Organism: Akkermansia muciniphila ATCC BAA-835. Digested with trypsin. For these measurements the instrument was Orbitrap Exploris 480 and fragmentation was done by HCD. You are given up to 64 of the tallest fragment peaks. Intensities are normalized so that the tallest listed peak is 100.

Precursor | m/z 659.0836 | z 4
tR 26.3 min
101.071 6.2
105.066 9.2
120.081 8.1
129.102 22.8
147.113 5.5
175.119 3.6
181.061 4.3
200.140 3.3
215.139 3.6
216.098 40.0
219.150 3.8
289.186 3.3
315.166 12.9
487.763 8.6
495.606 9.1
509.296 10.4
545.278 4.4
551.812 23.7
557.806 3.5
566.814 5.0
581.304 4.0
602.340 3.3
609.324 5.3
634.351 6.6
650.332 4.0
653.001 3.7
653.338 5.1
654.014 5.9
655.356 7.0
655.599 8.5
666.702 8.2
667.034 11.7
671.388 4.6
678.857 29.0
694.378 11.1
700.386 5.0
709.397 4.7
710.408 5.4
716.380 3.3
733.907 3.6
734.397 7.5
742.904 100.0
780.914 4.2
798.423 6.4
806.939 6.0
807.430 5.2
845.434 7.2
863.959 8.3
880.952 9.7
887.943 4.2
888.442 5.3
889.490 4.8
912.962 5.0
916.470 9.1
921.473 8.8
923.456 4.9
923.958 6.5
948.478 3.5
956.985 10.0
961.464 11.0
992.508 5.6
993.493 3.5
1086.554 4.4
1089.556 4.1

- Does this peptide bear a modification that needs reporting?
  No, there is none to report.

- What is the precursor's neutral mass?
  2632.305 Da; that is (m/z − 1.00728) times 4.

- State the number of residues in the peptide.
  Residue count: 24.

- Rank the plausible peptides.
  SQVFSTAADNQPAVDIRICQGERK (confidence 0.99)

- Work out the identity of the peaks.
  y(1) 147.11; y(9)++ 551.81; y(10)++ 609.32; y(12)++ 694.38; y(13)++ 742.90; y(13)+++ 495.61; y(14)++ 806.94; y(15)++ 863.96; y(16)++ 921.47; y(17)++ 956.99; y(18)++ 992.51; y(20)++ 1086.55; b(2) 216.10; b(3) 315.17; y(1)-H2O 129.10; y(13)-H2O++ 733.91; y(13)-NH3++ 734.40; y(14)-NH3++ 798.42; y(16)-NH3++ 912.96; b(18)-H2O++ 948.48; imm. Q 101.07; imm. F 120.08
Probably mixed in: RIESGKFAKDWLEEAAK [z=3] - y(3) 289.19; b(6) 671.39; b(8) 889.49; y(8) 961.46; y(9) 1089.56